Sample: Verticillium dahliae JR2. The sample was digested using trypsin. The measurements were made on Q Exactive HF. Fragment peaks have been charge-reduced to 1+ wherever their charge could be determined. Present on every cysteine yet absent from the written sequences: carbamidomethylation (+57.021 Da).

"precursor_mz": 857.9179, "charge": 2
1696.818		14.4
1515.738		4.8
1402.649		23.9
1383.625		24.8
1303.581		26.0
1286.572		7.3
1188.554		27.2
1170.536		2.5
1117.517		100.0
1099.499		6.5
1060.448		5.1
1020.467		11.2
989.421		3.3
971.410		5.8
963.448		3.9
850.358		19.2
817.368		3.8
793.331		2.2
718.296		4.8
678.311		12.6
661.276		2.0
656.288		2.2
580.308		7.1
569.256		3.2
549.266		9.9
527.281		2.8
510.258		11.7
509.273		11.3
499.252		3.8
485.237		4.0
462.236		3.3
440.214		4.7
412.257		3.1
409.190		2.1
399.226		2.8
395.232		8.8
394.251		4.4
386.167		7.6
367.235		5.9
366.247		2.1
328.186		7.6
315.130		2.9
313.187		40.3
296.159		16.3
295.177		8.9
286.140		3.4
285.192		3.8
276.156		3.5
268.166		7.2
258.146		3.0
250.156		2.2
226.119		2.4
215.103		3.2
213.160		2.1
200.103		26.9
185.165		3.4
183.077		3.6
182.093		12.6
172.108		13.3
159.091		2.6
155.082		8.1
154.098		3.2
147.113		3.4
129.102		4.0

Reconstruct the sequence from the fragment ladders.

The neutral mass of the precursor (m/z 857.9179, 2+) is 1713.821 Da.

y ladder as read from the C-terminus, with water plus a proton (19.018) as the base:
y1 147.113: +128.095 = K
y2 276.156: +129.043 = E
y3 462.236: +186.080 = W
y4 549.266: +87.030 = S
y5 678.311: +129.045 = E
y6 793.331: +115.020 = D
y7 850.358: +57.027 = G
y8 963.448: +113.090 = L/I
y9 1020.467: +57.019 = G
y10 1117.517: +97.050 = P
y11 1188.554: +71.037 = A
y12 1303.581: +115.027 = D
y13 1402.649: +99.068 = V
y14 1515.738: +113.089 = L/I
From the last y ion to the whole peptide (MH+): 199.09 = a gap consistent with A + Q

b series, reading in from the N-terminus, initial value a proton (1.007):
b2 200.103: +199.096 = a gap consistent with A + Q
b3 313.187: +113.084 = L/I
b4 412.257: +99.070 = V
b5 527.281: +115.024 = D

That gives <199.096>LVDAPGLGDESWEK; these steps do not settle the rest. Any L could be I.

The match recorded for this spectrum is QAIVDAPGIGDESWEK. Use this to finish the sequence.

199.096: QA, 199.096 by calculation
Its calculated mass is 1713.821 Da, and the precursor gives 1713.821.

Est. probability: 99%
Peak assignments:
y1-H2O+	129.10
y1+	147.11
internal PG	155.08
immonium W	159.09
a2+	172.11
b2-H2O+	182.09
b2-NH3+	183.08
internal IV-CO	185.17
b2+	200.10
internal IV	213.16
internal VD	215.10
internal APG	226.12
y2-H2O+	258.15
internal PGI	268.17
y2+	276.16
a3+	285.19
internal VDA	286.14
b3-H2O+	295.18
b3-NH3+	296.16
b3+	313.19
internal IVD	328.19
b4-NH3+	395.23
internal AIVD	399.23
b4+	412.26
internal PGIGD	440.21
y3+	462.24
b5-H2O+	509.27
b5-NH3+	510.26
b5+	527.28
y4+	549.27
internal PGIGDE	569.26
b6-H2O+	580.31
y5+	678.31
y6+	793.33
y7+	850.36
y8+	963.45
y9+	1020.47
y10-H2O+	1099.50
y10+	1117.52
y11-H2O+	1170.54
y11+	1188.55
y12+	1303.58
y13+	1402.65
y14+	1515.74